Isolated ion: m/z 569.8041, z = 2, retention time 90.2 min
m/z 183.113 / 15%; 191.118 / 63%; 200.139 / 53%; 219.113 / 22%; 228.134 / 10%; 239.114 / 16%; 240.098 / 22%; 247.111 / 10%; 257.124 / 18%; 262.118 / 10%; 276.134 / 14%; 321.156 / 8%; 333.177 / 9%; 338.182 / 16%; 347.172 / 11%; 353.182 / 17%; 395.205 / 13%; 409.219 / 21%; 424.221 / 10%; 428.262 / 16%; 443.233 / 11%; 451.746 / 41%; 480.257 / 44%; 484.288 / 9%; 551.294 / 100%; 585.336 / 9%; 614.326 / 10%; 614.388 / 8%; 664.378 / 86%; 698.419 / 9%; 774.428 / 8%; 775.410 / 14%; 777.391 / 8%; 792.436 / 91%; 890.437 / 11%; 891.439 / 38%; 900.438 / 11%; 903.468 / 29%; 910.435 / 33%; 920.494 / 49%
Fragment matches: 191.118: a2 | 219.113: b2 | 257.124: internal QQ | 276.134: internal FQ | 321.156: y2-NH3 | 338.182: y2 | 347.172: b3 | 409.219: y3 | 480.257: y4 | 551.294: y5 | 664.378: y6 | 775.410: y7-NH3 | 792.436: y7 | 903.468: y8-NH3 | 920.494: y8
Leading candidate: AFQQLAAAYR, probability 0.99
Modifications: none; Theoretical neutral mass: 1137.5931 Da; Precursor error: +0.5 ppm; From protein: UDP-N-acetylmuramoyl-tripeptide--D-alanyl-D-alanine ligase (murF, Q8KGD0); Position in protein: 102-111; Organism: Chlorobaculum tepidum; Observed mass: 1137.594 Da; Residues the ladder does not order: A1-F2, Y9-R10

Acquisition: The sample was sourced from Chlorobaculum tepidum TLS. Lysis in S-TRAP buffer, TCEP/IAA, S-TRAP digestion, C18 desalting; nanoLC (C18, 45 min gradient for globules, 180 min for cells) on Orbitrap Fusion Lumos, DDA, HCD. Conditions of this sample: material: whole cell lysate; time: 40 hours post incubation. Digest: trypsin. Fragmentation technique: HCD.